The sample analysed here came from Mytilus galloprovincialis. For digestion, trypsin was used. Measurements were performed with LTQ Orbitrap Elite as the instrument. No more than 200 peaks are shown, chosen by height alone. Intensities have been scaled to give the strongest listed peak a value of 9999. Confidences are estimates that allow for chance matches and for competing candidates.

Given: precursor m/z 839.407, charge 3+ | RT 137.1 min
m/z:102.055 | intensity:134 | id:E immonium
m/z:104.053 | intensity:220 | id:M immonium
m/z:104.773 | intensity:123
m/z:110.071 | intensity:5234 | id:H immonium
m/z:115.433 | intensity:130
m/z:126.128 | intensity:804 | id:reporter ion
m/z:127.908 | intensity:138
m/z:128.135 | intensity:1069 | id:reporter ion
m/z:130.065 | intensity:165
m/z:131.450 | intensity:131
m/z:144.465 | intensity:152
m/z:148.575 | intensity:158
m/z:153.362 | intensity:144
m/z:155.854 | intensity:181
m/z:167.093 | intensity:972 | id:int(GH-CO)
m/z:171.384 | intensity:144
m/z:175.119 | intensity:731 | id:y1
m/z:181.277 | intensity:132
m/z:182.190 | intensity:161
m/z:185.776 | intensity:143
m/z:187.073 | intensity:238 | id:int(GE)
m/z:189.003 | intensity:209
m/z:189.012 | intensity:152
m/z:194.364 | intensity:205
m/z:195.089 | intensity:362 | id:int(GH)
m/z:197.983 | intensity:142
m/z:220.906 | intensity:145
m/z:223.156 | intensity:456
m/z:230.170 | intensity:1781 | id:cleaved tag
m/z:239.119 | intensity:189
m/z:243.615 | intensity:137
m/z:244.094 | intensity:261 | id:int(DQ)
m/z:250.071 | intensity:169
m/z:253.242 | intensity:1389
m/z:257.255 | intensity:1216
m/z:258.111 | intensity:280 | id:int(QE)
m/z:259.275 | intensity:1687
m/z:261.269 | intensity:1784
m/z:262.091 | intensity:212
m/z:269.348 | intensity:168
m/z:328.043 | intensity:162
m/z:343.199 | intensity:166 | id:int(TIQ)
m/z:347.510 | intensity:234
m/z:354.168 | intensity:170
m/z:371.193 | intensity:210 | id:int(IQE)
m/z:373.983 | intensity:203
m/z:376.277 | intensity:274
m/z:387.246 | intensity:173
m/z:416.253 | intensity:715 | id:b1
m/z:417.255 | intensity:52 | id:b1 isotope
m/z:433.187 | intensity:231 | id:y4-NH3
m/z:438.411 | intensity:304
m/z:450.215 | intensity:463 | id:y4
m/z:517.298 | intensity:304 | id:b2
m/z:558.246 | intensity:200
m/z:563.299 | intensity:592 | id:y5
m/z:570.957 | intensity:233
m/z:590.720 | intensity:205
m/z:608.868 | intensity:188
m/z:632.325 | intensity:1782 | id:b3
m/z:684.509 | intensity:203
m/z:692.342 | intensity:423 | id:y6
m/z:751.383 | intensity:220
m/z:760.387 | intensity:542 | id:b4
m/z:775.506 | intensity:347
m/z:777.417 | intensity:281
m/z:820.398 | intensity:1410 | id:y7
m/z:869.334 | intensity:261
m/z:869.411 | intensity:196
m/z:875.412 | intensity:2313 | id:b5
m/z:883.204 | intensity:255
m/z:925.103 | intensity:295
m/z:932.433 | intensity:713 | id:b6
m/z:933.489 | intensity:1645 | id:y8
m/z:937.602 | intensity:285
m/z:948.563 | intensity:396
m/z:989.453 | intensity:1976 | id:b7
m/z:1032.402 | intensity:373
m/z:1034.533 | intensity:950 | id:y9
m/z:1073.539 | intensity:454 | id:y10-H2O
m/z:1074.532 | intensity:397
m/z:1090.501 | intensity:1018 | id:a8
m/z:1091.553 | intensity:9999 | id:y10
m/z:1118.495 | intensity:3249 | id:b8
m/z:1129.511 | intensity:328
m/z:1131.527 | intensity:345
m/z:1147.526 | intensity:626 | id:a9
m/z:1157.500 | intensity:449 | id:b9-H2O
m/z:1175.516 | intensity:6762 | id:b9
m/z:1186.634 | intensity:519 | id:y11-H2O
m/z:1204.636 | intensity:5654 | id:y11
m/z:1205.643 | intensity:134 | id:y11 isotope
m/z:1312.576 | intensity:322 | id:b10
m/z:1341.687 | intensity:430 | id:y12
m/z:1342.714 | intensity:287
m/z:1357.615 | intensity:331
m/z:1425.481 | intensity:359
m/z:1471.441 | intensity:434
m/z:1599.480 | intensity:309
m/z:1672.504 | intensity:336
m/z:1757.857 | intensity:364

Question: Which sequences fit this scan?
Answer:
  [TMT6plex]-WTDQDGGEGHLGTIQEISGMR: very strong